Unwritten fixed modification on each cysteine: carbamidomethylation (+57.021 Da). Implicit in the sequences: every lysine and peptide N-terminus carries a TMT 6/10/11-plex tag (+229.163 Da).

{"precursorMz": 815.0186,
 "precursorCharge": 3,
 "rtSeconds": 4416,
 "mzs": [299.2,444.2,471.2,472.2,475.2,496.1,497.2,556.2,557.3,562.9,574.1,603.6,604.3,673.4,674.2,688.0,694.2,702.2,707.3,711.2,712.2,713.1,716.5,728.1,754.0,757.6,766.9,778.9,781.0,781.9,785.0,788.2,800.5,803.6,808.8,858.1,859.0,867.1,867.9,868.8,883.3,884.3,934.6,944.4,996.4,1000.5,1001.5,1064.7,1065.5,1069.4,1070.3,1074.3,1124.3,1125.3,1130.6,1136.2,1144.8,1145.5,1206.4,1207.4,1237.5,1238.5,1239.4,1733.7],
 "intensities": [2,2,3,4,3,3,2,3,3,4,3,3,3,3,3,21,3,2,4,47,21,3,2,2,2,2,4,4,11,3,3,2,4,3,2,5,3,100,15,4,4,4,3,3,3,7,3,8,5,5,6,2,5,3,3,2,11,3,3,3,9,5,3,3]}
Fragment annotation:
y3 +QCH 444.2
y6 +PGL 711.2
y8 +GD 883.3
y9 +W 1069.4
y10 +H 1206.4
b4 707.3
b7 +CQE 1124.3
b8 +L 1237.5
b9++ +H 688.0
b10++ +W 781.0
b12++ +GD 867.1
b15++ +PGL 1000.5
b16++ +Q 1064.7
b17++ +C 1144.8
y6-NH3 694.2
y6 isotope 712.2
b7 isotope 1125.3
b8 isotope 1238.5
Interpretation: TCSECQELHWGDPGLQCH (near certain)
Chemical formula: C98[13C]4H152N29[15N]O34S3 | Calculated monoisotopic mass: 2442.0354 Da | Precursor error: -0.6 ppm | Intensity explained: 64% | Bonds covered: 9 of 17 | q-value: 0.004 | Taxon: Homo sapiens | Neutral mass: 2442.034 Da | Termini: one end was not made by the enzyme | Residues the ladder does not order: T1-E4, C5-E7, G11-D12, P13-L15

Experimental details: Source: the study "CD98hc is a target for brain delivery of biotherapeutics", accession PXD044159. Sampled organism(s): Homo sapiens. Digestion: trypsin. Acquired on Orbitrap Fusion with CID. Fragment m/z values are accurate only to about 0.5.